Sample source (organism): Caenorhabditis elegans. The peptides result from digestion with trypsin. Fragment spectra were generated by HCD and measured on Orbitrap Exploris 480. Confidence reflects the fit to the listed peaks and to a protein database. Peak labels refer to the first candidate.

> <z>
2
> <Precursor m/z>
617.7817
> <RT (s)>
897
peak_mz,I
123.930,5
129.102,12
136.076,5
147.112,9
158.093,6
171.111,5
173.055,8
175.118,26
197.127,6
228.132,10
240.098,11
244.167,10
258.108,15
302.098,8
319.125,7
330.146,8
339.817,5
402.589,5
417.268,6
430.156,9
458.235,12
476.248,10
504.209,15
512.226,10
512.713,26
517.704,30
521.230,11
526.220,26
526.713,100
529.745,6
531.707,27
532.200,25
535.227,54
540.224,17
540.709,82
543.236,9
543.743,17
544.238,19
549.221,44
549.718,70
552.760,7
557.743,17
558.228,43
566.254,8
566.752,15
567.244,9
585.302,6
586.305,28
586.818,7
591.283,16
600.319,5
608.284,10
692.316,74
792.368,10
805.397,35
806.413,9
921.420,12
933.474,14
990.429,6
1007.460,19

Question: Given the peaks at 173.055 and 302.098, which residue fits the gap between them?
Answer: The distance between the peaks is 129.043, which fits the residue mass of glutamate (E), 129.043.

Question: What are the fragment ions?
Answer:
175.118  y(1) +R
476.248  y(4) +ETA
591.283  y(5) +D
692.316  y(6) +T
805.397  y(7) +I
933.474  y(8) +Q
173.055  b(2) +GD
302.098  b(3) +E
430.156  b(4) +Q
543.236  b(5) +I
158.093  y(1)-NH3
458.235  y(4)-H2O
526.220  b(5)-NH3

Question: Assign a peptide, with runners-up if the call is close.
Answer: GDEQITDETAR
Estimated confidence: very high, 99%
Next best: none in contention